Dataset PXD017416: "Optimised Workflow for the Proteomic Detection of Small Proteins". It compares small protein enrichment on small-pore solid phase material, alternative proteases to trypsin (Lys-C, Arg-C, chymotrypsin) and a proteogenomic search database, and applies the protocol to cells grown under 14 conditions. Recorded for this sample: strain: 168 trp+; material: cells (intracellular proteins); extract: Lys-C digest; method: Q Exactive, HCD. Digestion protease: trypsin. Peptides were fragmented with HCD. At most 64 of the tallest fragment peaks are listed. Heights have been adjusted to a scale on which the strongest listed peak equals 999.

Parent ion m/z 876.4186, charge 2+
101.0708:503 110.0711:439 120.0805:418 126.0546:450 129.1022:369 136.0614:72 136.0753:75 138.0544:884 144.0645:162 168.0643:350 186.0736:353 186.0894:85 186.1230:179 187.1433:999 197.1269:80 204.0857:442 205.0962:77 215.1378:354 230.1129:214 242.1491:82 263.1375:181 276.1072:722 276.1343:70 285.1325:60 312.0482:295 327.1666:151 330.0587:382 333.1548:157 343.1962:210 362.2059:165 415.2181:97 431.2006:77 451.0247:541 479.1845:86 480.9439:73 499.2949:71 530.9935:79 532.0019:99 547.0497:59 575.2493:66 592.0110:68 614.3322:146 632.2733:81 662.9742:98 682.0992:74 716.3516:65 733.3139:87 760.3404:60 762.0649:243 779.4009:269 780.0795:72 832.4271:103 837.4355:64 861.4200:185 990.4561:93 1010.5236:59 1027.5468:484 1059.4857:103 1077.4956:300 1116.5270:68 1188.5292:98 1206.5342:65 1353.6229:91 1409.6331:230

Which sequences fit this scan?
TLQGFQSEKTGSGHFGA
Probability: 0.99
Close rivals: none

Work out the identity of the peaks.
431.2006 y4
575.2493 y6
632.2733 y7
733.3139 y8
861.4200 y9
990.4561 y10
1077.4956 y11
1409.6331 y14
215.1378 b2
343.1962 b3
276.1343 y3-H2O
1059.4857 y11-H2O
1188.5292 y12-NH3
760.3404 y15-H2O 2+
197.1269 b2-H2O
187.1433 a2
333.1548 int(QGF)
101.0708 imm Q
110.0711 imm H
120.0805 imm F